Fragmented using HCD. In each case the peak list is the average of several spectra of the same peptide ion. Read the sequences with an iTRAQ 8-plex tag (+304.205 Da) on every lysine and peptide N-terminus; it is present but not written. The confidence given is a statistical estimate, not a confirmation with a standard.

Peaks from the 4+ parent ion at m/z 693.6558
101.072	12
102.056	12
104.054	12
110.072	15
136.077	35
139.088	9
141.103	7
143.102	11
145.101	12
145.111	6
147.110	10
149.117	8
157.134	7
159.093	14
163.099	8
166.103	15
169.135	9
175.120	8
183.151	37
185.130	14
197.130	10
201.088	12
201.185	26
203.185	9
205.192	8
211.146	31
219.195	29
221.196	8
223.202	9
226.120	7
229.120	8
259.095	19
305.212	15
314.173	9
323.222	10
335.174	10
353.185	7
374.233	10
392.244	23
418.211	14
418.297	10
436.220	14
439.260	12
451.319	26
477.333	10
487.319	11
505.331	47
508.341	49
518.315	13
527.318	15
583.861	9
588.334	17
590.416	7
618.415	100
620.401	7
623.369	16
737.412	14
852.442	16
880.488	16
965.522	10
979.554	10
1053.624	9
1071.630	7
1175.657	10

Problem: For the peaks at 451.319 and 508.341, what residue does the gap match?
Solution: Taking the difference yields 57.022, in agreement with glycine (G), residue mass 57.021.

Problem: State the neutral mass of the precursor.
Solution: 2770.594 Da = 4 × (m/z − 1.00728).

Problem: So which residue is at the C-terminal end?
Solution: Lysine [K].

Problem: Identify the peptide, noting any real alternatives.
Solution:
#1 SIIPPGTTLLAEVPLLDNN[Deamidated]GK 99%

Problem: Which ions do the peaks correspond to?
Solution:
| m/z | ion |
|---|---|
| 618.42 | b(3) |
| 508.34 | y(2) |
| 505.33 | b(2) |
| 451.32 | y(1) |
| 392.24 | b(1) |
| 588.33 | y(8)++ |
| 852.44 | y(5) |
| 623.37 | y(3) |
| 305.21 | whole tag |
| 418.21 | y(5)-NH3++ |
| 737.41 | y(4) |
| 102.06 | immonium E |
| 439.26 | internal EVPL |
| 487.32 | b(2)-H2O |
| 477.33 | a(2) |
| 1175.66 | y(8) |
| 965.52 | y(6) |
| 1053.62 | b(8)-H2O |
| 314.17 | internal LAE |
| 353.19 | internal PPGT |
| 1071.63 | b(8) |
| 590.42 | a(3) |

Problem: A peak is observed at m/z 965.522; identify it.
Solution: Identity of m/z 965.522: y(6) - the last 6 residues (LDNNGK), charge 1+.